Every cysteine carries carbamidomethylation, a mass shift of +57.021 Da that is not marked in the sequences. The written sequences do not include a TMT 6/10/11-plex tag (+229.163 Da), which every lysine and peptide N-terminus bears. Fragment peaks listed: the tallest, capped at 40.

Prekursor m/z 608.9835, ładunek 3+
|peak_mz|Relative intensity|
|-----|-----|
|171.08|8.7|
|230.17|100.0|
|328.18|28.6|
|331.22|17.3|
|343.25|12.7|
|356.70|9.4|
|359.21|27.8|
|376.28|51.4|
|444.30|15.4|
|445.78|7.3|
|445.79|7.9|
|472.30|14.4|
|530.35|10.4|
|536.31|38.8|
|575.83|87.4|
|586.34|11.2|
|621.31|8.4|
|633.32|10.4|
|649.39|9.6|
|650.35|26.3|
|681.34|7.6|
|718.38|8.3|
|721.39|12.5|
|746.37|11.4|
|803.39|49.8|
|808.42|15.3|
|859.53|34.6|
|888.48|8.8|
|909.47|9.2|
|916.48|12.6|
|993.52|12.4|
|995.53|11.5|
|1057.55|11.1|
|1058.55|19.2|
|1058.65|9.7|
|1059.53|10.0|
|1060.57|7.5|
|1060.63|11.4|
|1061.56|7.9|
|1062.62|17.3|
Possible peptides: {"LENCGITSANCK": "firm, 99%"}
Molecular formula: C69[13C]8H131N19[15N]2O25S2
Calculated monoisotopic mass: 1823.9275 Da
Mass error: +0.6 ppm
Matched intensity: 53%
Bond coverage: 11 of 11
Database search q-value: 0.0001
Protein match: Ribonuclease inhibitor (Rnh1, P29315)
Organism: Rattus norvegicus
Residues whose order the peaks leave open: none
Explained peaks: 230.17 tag ion; 343.25 b1; 376.28 y1; 444.30 a2; 472.30 b2; 536.31 y2; 586.34 b3; 633.32 y3-NH3; 650.35 y3; 718.38 a4; 721.39 y4; 746.37 b4; 803.39 b5; 808.42 y5; 888.48 a6; 909.47 y6; 916.48 b6; 1061.56 y8-H2O

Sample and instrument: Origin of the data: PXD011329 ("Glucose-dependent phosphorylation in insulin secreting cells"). This sample is of Rattus norvegicus origin. Sample conditions: strain: INS-1E; material: cell lysate; medium: Krebs-Ringer bicarbonate HEPES buffer; multiplexed conditions: high glucose 16.7 mM and low glucose 2.5 mM at 5, 30 and 60 min. Digestion was done with trypsin. The peptides were measured on LTQ Orbitrap Elite.